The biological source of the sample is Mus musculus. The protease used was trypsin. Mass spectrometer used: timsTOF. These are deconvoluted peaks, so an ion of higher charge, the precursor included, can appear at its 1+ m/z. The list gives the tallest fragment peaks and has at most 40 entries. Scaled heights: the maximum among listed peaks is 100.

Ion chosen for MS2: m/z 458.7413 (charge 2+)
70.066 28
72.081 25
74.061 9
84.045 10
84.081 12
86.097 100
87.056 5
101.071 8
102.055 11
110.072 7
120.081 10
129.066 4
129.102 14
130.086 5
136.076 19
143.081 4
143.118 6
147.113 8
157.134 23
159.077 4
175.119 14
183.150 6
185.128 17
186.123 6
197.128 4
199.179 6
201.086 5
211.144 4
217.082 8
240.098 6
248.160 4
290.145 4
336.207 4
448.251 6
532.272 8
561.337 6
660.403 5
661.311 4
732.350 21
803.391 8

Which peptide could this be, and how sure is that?
LAAELEDR
Confidence: 99%

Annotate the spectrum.
y1 = 175.12, y2 = 290.15, y4 = 532.27, y5 = 661.31, y6 = 732.35, y7 = 803.39, b2 = 185.13, a2 = 157.13, internal AA = 143.08, internal AE = 201.09, immonium E-H2O = 84.05, immonium L/I = 86.10, immonium E = 102.06

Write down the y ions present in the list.
y1, y2, y4, y5, y6 and y7.